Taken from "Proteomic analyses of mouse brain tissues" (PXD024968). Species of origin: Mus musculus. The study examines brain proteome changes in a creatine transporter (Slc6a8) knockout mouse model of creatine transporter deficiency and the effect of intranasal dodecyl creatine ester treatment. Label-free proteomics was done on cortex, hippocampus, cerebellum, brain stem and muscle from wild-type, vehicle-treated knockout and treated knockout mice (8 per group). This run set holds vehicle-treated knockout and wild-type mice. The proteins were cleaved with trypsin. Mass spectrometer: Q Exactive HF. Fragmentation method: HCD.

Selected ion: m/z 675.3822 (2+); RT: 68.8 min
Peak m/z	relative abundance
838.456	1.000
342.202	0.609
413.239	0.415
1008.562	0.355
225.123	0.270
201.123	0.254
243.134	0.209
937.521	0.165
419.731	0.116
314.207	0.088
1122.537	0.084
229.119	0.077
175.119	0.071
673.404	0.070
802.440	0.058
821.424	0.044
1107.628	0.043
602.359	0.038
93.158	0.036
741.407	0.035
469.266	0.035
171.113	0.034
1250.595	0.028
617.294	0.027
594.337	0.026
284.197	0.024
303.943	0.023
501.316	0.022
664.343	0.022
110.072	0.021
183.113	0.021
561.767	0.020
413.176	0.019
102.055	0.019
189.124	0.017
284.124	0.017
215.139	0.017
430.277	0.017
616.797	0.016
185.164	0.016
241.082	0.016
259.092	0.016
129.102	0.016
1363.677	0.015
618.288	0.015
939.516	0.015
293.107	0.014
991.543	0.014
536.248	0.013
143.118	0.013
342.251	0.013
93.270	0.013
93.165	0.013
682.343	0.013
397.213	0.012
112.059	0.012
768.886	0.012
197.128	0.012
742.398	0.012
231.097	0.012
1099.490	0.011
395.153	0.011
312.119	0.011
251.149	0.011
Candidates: {"[Acetyl]-SLVAVPFYQKR": "99%"}
Modified residues: acetylation on the N-terminus | Elemental formula: C64H100N16O16 | Monoisotopic mass: 1348.7503 Da | Precursor error: -0.4 ppm | Matched intensity: 76% | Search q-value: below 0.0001 | Neutral mass: 1348.750 Da | Order not shown by the fragments: S1-L2, Y8-K10
Ions assigned:
m/z 102.06: a1
m/z 143.12: int. VA-28
m/z 171.11: int. VA
m/z 175.12: y1
m/z 197.13: int. VP
m/z 215.14: a2
m/z 225.12: b2-18
m/z 243.13: b2
m/z 284.20: int. LVA
m/z 314.21: a3
m/z 342.20: b3
m/z 413.24: b4
m/z 419.73: y6^2+
m/z 469.27: y7^2+
m/z 536.25: int. PFYQ
m/z 594.34: y4
m/z 664.34: int. PFYQK
m/z 741.41: y5
m/z 821.42: y6-17
m/z 838.46: y6
m/z 937.52: y7
m/z 991.54: y8-17
m/z 1008.56: y8
m/z 1107.63: y9